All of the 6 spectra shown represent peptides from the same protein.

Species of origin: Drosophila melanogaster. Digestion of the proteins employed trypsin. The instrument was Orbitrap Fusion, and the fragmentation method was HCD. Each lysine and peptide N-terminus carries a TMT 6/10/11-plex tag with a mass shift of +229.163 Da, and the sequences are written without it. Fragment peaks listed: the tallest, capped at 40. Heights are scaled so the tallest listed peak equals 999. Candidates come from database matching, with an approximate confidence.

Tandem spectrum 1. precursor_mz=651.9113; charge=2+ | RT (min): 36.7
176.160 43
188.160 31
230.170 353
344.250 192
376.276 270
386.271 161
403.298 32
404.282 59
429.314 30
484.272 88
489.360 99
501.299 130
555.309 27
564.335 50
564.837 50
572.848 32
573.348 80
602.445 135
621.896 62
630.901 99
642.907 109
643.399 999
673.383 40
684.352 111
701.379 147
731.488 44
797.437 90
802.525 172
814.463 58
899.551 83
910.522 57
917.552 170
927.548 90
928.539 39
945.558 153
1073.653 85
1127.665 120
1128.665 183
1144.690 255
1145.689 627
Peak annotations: y1 at 376.276, y2 at 489.360, y3 at 602.445, y4 at 731.488, y5 at 802.525, y6 at 917.552, b1 at 386.271, b2 at 501.299, b4 at 701.379, b5 at 814.463, b6 at 927.548, b2-NH3 at 484.272, b3-NH3 at 555.309, b4-NH3 at 684.352, b5-NH3 at 797.437, b6-NH3 at 910.522, a4 at 673.383, a6 at 899.551, parent-H2O++ at 642.907, parent-NH3++ at 643.399, whole tag at 230.170
Best candidate: RDAELLK - confident

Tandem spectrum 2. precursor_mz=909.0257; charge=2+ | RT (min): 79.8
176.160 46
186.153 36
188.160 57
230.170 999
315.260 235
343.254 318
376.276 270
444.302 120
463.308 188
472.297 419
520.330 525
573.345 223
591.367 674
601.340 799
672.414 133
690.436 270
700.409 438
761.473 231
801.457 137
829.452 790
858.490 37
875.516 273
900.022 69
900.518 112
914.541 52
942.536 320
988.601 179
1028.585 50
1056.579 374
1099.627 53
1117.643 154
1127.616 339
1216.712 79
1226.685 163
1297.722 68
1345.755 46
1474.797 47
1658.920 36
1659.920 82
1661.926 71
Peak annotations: y1 at 376.276, y2 at 463.308, y3 at 520.330, y4 at 591.367, y5 at 690.436, y6 at 761.473, y7 at 875.516, y8 at 988.601, y9 at 1117.643, y10 at 1216.712, y11 at 1345.755, y12 at 1474.797, b1 at 343.254, b2 at 472.297, b3 at 601.340, b4 at 700.409, b5 at 829.452, b6 at 942.536, b7 at 1056.579, b8 at 1127.616, b9 at 1226.685, b10 at 1297.722, y7-NH3 at 858.490, y9-H2O at 1099.627, a1 at 315.260, a2 at 444.302, a3 at 573.345, a4 at 672.414, a5 at 801.457, a6 at 914.541, a7 at 1028.585, parent-H2O++ at 900.022, parent-NH3++ at 900.518, whole tag at 230.170
Best candidate: LEEVELNAVAGSK - confident

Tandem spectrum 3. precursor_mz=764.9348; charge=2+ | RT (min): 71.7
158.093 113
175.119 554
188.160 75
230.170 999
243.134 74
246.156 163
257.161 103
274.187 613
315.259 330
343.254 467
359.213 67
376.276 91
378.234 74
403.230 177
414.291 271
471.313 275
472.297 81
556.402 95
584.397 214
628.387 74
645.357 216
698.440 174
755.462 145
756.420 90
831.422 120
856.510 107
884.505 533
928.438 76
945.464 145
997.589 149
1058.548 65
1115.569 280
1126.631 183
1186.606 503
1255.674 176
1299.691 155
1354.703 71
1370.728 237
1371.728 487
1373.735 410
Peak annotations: y1 at 175.119, y2 at 274.187, y3 at 403.230, y5 at 645.357, y7 at 831.422, y8 at 945.464, y9 at 1058.548, y10 at 1115.569, y11 at 1186.606, b1 at 343.254, b2 at 414.291, b3 at 471.313, b4 at 584.397, b5 at 698.440, b6 at 755.462, b7 at 884.505, b8 at 997.589, b9 at 1126.631, b10 at 1255.674, y1-NH3 at 158.093, y2-NH3 at 257.161, y8-NH3 at 928.438, a1 at 315.259, a4 at 556.402, a7 at 856.510, parent-NH3++ at 756.420, int(EL) at 243.134, whole tag at 230.170
Best candidate: LAGLNGELEEVR - fairly confident

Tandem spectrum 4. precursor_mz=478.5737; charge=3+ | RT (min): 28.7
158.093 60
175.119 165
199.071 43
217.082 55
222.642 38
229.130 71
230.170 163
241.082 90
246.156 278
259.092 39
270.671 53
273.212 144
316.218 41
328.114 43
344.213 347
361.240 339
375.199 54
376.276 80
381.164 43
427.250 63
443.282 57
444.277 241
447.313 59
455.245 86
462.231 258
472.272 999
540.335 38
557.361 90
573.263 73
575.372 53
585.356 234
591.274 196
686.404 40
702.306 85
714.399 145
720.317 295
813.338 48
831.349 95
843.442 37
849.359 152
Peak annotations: y1 at 175.119, y2 at 246.156, y3 at 375.199, y4 at 462.231, y5 at 591.274, y6 at 720.317, y7 at 849.359, b1 at 344.213, b2 at 472.272, b3 at 585.356, b4 at 714.399, b5 at 843.442, y1-NH3 at 158.093, y2-NH3 at 229.130, y5-H2O at 573.263, y6-H2O at 702.306, y7-H2O at 831.349, b2-NH3 at 455.245, a1 at 316.218, a2 at 444.277, a3 at 557.361, a4 at 686.404, int(ES-H2O) at 199.071, int(ES) at 217.082, int(EE-H2O) at 241.082, int(EE) at 259.092, whole tag at 230.170
Best candidate: NQLEEESEAR - confident

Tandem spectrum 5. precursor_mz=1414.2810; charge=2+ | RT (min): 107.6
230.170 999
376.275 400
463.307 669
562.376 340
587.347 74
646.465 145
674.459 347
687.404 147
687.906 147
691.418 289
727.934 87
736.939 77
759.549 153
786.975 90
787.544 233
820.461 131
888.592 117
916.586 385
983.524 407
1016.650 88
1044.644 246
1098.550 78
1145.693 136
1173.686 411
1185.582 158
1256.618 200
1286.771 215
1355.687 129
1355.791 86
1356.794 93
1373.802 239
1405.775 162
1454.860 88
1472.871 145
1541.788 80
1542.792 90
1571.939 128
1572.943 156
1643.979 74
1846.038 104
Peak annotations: y1 at 376.275, y2 at 463.307, y3 at 562.376, y4 at 691.418, y5 at 820.461, y6 at 983.524, y7 at 1098.550, y8 at 1185.582, y9 at 1256.618, y10 at 1355.687, y12 at 1541.788, b2 at 674.459, b3 at 787.544, b4 at 916.586, b5 at 1044.644, b6 at 1173.686, b7 at 1286.771, b8 at 1373.802, b9 at 1472.871, b9++ at 736.939, b10 at 1571.939, b8-H2O at 1355.791, b9-H2O at 1454.860, b9-H2O++ at 727.934, a2 at 646.465, a3 at 759.549, a4 at 888.592, a5 at 1016.650, a6 at 1145.693, parent-NH3++ at 1405.775, whole tag at 230.170, b8-H2O iso1 at 1356.794, y12 iso1 at 1542.792, b10 iso1 at 1572.943
Best candidate: SKLEQELSVVASDYEEVSK - confident

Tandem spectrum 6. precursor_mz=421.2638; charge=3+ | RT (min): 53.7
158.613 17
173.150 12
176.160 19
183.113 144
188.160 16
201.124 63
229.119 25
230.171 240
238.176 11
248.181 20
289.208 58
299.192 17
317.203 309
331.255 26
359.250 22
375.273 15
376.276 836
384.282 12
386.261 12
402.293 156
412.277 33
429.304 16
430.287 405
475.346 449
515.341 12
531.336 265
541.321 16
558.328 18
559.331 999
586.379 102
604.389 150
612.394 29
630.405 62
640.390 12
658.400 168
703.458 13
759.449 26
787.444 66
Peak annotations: y1 at 376.276, y2 at 475.346, y2++ at 238.176, y3 at 604.389, y4 at 703.458, b1 at 317.203, b2 at 430.287, b3 at 559.331, b4 at 658.400, b5 at 787.444, y1-NH3 at 359.250, y3-H2O at 586.379, b2-H2O at 412.277, b3-H2O at 541.321, b4-H2O at 640.390, a1 at 289.208, a2 at 402.293, a3 at 531.336, a4 at 630.405, a5 at 759.449, int(EV-CO) at 201.124, int(EV) at 229.119, whole tag at 230.171
Best candidate: SLEVEVK - confident

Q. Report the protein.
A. Paramyosin, long form (Prm, P35415).

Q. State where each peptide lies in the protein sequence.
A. RDAELLK (96-102), NQLEEESEAR (274-283), LAGLNGELEEVR (608-619), SKLEQELSVVASDYEEVSK (658-676), SLEVEVK (715-721), LEEVELNAVAGSK (727-739).

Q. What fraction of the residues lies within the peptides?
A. A total of 68 of 879 residues (8%).